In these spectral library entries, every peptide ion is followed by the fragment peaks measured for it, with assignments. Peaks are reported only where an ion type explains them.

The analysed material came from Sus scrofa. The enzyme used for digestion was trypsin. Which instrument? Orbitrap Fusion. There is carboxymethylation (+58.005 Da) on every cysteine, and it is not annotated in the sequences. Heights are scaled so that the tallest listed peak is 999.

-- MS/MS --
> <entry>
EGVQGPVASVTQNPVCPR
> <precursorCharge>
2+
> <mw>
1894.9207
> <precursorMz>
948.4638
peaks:
268.131 / 203 b3-H2O
272.172 / 278 y2
285.158 / 122 internal-GVQ
325.191 / 110 internal-GPVA
433.190 / 327 y3
453.207 / 206 b5-H2O
629.310 / 688 y5
649.332 / 111 b7-H2O
713.367 / 139 y13++
738.379 / 165 b8
743.353 / 408 y6
797.400 / 247 y15-NH3++
871.419 / 209 y7
972.460 / 745 y8
1071.524 / 403 y9
1158.562 / 999 y10
1229.602 / 710 y11
1425.720 / 822 y13
1482.741 / 986 y14
Confidence in the match: 0.99